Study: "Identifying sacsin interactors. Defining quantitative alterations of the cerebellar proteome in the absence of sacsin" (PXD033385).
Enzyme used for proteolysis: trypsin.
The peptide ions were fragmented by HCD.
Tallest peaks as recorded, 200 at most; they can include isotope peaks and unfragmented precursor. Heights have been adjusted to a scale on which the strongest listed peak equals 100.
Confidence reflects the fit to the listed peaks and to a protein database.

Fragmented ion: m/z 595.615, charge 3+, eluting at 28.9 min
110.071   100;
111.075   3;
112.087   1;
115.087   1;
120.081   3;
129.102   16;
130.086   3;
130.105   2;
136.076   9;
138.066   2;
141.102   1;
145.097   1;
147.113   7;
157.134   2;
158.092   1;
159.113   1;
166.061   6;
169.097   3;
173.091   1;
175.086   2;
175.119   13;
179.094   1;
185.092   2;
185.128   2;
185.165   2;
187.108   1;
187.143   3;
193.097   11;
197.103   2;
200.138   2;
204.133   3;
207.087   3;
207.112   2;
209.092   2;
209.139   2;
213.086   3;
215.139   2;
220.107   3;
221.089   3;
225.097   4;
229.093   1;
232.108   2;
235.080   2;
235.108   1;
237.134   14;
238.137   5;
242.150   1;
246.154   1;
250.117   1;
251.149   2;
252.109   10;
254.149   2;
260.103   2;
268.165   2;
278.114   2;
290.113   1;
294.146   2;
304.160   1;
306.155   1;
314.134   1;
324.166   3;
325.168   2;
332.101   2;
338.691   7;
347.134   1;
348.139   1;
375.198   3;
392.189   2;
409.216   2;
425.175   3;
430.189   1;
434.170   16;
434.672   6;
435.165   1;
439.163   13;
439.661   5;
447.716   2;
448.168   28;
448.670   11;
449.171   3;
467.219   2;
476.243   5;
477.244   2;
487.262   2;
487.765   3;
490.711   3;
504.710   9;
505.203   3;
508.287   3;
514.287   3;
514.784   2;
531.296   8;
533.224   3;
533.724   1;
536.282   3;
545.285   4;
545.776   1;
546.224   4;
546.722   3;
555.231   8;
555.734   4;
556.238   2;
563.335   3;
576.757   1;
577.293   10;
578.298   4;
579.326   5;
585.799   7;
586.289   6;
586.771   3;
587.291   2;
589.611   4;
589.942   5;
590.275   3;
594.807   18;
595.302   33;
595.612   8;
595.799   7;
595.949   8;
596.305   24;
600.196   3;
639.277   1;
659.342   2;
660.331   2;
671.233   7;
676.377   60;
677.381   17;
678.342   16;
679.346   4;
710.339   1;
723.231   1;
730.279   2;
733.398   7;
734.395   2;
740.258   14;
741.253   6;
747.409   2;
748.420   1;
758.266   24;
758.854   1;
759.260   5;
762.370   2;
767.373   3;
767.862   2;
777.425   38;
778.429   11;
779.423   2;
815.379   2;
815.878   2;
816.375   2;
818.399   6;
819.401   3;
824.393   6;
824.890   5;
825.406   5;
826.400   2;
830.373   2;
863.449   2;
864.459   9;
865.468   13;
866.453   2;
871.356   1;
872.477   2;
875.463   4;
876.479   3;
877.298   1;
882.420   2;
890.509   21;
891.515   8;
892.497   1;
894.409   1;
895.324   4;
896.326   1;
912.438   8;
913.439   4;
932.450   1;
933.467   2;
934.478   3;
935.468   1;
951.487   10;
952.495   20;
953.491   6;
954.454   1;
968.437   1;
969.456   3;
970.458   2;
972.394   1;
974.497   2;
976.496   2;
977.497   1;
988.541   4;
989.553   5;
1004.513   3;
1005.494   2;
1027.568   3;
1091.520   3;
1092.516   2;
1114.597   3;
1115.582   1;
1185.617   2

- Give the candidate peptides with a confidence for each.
  * HNNCMASHLTPAVYAR: 0.99

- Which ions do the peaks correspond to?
  110.071: immonium H, 111.075: immonium H isotope, 112.087: immonium R-NH3, 136.076: immonium Y, 141.102: internal PA-CO, 158.092: y1-NH3+, 169.097: internal PA, 175.119: y1+, 187.143: internal LT-CO, 197.103: internal SH-CO, 207.087: internal SH-H2O, 207.112: internal YA-CO, 215.139: internal LT, 225.097: internal SH, 229.093: internal NN, 235.080: b4++, 235.108: internal YA, 246.154: y2+, 251.149: internal HL, 252.109: b2+, 268.165: internal PAV, 332.101: internal NNC, 338.691: y6++, 348.139: b3-H2O+, 392.189: y3-NH3+, 409.216: y3+, 439.163: b8-H2O++, 439.661: b8-H2O++ isotope, 448.168: b8++, 448.670: b8++ isotope, 449.171: b8++ 2nd isotope, 504.710: b9++, 508.287: y4+, 514.287: y9++, 514.784: y9++ isotope, 546.224: b10-H2O++, 546.722: b10-H2O++ isotope, 555.231: b10++, 555.734: b10++ isotope, 556.238: b10++ 2nd isotope, 579.326: y5+, 589.611: parent-H2O+++, 589.942: parent-NH3+++, 590.275: parent-NH3+++ isotope, 595.612: parent+++, 595.949: parent+++ isotope, 600.196: b5+, 639.277: b12++, 659.342: y6-NH3+, 671.233: b6+, 676.377: y6+, 677.381: y6+ isotope, 710.339: y13++, 730.279: a7+, 740.258: b7-H2O+, 758.266: b7+, 758.854: y14-NH3++, 767.373: y14++, 777.425: y7+, 778.429: y7+ isotope, 815.379: y15-H2O++, 815.878: y15-H2O++ isotope, 816.375: y15-H2O++ 2nd isotope, 824.393: y15++, 824.890: y15++ isotope, 890.509: y8+, 891.515: y8+ isotope, 895.324: b8+, 896.326: b8+ isotope, 1027.568: y9+, 1114.597: y10+

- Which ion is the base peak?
  The ion at m/z 110.071 is immonium H, corresponding to the immonium ion of histidine.

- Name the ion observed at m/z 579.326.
  That's y5+ at m/z 579.326, in other words the last 5 residues (AVYAR), charge 1+.